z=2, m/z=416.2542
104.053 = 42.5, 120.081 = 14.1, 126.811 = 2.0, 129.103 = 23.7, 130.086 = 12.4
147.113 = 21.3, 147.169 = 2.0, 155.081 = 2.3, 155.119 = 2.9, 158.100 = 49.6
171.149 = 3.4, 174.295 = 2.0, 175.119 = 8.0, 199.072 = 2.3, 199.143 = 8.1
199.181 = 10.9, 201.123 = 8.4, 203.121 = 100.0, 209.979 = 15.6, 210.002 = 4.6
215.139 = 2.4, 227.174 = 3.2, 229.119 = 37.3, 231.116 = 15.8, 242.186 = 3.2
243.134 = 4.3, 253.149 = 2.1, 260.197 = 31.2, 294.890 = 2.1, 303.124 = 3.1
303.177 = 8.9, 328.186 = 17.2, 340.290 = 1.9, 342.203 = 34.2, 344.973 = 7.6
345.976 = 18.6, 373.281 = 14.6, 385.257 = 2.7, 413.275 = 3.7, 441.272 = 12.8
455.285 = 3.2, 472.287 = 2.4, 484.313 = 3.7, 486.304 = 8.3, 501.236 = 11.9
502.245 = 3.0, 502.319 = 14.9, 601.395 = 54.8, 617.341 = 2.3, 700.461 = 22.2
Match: MVVEIIK
Match probability: 0.99
Mods: none
Formula: C38H70N8O10S
Calculated monoisotopic mass: 830.4936 Da
Share of listed intensity explained: 73%
Bond coverage: 6 of 6
Source protein: Peptidase T, M20B family (CD630_35210, Q181C0)
Location: 363-369
Neutral mass: 830.494 Da
Fragment ions:
104.053: immonium M
129.103: y(1)-H2O
130.086: y(1)-NH3
147.113: y(1)
171.149: VV-CO internal
199.143: VV internal
199.181: II-CO internal
201.123: VE-CO internal
203.121: a(2)
215.139: EI-CO internal
227.174: II internal
229.119: VE internal
231.116: b(2)
242.186: y(2)-H2O
243.134: EI internal
260.197: y(2)
328.186: VVE internal
342.203: VEI internal
373.281: y(3)
441.272: VVEI internal
455.285: VEII internal
484.313: y(4)-H2O
502.319: y(4)
601.395: y(5)
700.461: y(6)

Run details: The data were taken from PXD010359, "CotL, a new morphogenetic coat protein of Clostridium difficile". The specimen is from Clostridioides difficile 630. Sample conditions: strain: 630; material: spores; extract: total spore proteins, urea 8 M. Protease for the digest: trypsin. Acquisition details: instrument Q Exactive HF, fragmentation HCD.